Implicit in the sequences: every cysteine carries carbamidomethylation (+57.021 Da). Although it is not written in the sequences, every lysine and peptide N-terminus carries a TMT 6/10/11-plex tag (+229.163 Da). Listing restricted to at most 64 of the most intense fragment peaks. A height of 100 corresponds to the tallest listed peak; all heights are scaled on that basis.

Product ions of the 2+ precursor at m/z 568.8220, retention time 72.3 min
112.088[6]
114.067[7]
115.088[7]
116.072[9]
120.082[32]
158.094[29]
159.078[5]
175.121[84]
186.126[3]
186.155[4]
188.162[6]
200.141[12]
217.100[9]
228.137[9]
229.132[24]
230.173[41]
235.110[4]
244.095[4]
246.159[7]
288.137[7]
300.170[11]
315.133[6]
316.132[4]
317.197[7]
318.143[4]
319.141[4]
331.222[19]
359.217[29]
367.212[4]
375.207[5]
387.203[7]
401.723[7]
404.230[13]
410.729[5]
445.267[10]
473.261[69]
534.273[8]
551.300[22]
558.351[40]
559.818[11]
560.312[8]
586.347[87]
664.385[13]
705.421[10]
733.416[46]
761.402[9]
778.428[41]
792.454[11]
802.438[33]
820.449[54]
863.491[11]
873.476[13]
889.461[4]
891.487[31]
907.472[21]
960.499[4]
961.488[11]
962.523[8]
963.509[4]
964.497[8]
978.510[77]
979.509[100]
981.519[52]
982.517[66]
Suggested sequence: ENIFSAAR
Confidence in the match: almost certain
Modified residues: only the fixed ones | Monoisotopic mass: 1135.6189 Da | Explained intensity: 67% | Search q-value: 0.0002 | Observed mass: 1135.629 Da
Peak identities:
m/z 112.088: immonium R-17
m/z 120.082: immonium F
m/z 158.094: y1-17
m/z 159.078: internal-SA
m/z 175.121: y1
m/z 200.141: internal-NI-28
m/z 217.100: internal-FS-18
m/z 228.137: internal-NI
m/z 229.132: y2-17
m/z 230.173: whole tag
m/z 235.110: internal-FS
m/z 246.159: y2
m/z 300.170: y3-17
m/z 317.197: y3
m/z 331.222: a1
m/z 359.217: b1
m/z 375.207: internal-NIF
m/z 387.203: y4-17
m/z 404.230: y4
m/z 445.267: a2
m/z 473.261: b2
m/z 534.273: y5-17
m/z 551.300: y5
m/z 558.351: a3
m/z 559.818: precursor-18^2
m/z 560.312: precursor-17^2
m/z 586.347: b3
m/z 664.385: y6
m/z 705.421: a4
m/z 733.416: b4
m/z 761.402: y7-17
m/z 778.428: y7
m/z 792.454: a5
m/z 802.438: b5-18
m/z 820.449: b5
m/z 863.491: a6
m/z 873.476: b6-18
m/z 891.487: b6
m/z 962.523: b7

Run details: The sample comes from Desulfitobacterium hafniense DCB-2. Sample conditions: strain: DCB-2; material: cells; extract: OFF-Gel peptide fraction; fraction: 07. Digest: trypsin. The fragmentation method was HCD, and the measurements were made on Orbitrap Fusion Lumos.